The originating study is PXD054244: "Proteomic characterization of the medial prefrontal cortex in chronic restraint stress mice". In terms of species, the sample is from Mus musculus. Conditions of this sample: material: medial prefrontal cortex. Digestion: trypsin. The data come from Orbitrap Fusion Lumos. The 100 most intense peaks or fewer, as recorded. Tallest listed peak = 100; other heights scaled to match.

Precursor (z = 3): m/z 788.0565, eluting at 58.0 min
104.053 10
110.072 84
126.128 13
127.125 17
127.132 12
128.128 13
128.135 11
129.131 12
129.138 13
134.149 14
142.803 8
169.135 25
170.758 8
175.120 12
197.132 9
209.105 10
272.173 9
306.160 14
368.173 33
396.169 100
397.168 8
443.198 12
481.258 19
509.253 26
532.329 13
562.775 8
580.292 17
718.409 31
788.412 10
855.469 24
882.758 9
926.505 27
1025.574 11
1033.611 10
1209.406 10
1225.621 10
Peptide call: Q[-17.0265]FHLAPVMDDAEVAHWFLPR (leaning)
Observed mass: 2361.148 Da
Fragment assignments: 175.120 [y1], 272.173 [y2], 532.329 [y4], 718.409 [y5], 855.469 [y6], 926.505 [y7], 1025.574 [y8], 396.169 [b3], 509.253 [b4], 580.292 [b5], 368.173 [a3], 481.258 [a4], 209.105 [AH internal], 443.198 [PVMD internal], 104.053 [Imm-M], 110.072 [Imm-H], 397.168 [b3 M+1]